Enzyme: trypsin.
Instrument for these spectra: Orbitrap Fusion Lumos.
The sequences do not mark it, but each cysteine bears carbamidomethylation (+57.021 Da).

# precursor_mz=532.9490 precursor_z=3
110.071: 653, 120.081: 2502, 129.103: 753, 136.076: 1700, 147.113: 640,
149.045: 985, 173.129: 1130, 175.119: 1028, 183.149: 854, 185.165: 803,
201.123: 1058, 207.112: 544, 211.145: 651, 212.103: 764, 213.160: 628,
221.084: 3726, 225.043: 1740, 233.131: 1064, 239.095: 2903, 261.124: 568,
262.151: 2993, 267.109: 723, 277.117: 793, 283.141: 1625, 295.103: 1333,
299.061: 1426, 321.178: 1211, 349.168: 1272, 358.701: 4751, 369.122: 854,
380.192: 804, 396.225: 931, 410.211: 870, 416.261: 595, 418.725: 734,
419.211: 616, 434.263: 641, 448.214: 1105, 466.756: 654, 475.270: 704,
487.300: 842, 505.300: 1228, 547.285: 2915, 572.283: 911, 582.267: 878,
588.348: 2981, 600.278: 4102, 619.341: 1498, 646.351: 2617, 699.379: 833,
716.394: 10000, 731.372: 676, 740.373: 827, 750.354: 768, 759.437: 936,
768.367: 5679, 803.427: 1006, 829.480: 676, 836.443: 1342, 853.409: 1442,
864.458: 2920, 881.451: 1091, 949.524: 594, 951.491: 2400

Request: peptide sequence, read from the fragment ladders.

The uncharged mass of the precursor at m/z 532.9490 (3+) is 1595.825 Da.

y series, C-terminal end first, starting from the mass of water plus a proton (19.018):
y1 147.113: +128.095 = K
y3 321.178: +174.065 = possibly S + S
y4 434.263: +113.085 = L/I
y5 505.300: +71.037 = A
y6 619.341: +114.041 = N
y7 716.394: +97.053 = P
y8 829.480: +113.086 = L/I
Subtract the last y ion from the whole peptide (MH+): 767.35 = a gap, left open

The b series is read from the N-terminus and starts from a proton (1.007):
b2 267.109: +266.102 = a mass that would fit E + H
b3 380.192: +113.083 = L/I
b5 600.278: +220.086 = a mass that would fit G + Y
b7 768.367: +168.089 = a mass that would fit A + P
b8 881.451: +113.084 = L/I

Reading, N- to C-terminus: <266.102>L<220.086><168.089>LPNAL<174.065>K (unresolved stretches are given as masses). L = Leu or Ile.

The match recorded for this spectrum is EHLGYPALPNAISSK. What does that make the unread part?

266.102 Da is EH, whose residues add up to 266.102.
220.086 Da is GY, whose residues add up to 220.085.
168.089 Da is PA, whose residues add up to 168.090.
174.065 Da is SS, whose residues add up to 174.064.
Whole peptide: calculated 1595.831 Da, measured 1595.825.

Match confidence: firm, 99%
Labelled peaks: {"y7": 716.39, "b7": 768.37, "y7^2": 358.70, "b5": 600.28, "immonium Y": 136.08, "internal PNA": 283.14, "y6": 619.34, "b6^2": 349.17, "y5": 505.30, "y3": 321.18, "b8": 881.45, "internal YP-CO": 233.13, "internal ALPN": 396.23, "a5": 572.28, "b5-H2O": 582.27, "internal LP-CO": 183.15, "a7": 740.37, "b3": 380.19, "b7-H2O": 750.35, "internal PN": 212.10, "y1-H2O": 129.10, "b2": 267.11, "y8": 829.48, "immonium H": 110.07, "internal LP": 211.15, "y4": 434.26, "y1": 147.11, "internal YP": 261.12}
Probably co-isolated: LSFETAIQR/2 at m/z 532.79, with y1 175.12, b2 201.12, y3 416.26, y4 487.30, y5 588.35, y7 864.46, y8 951.49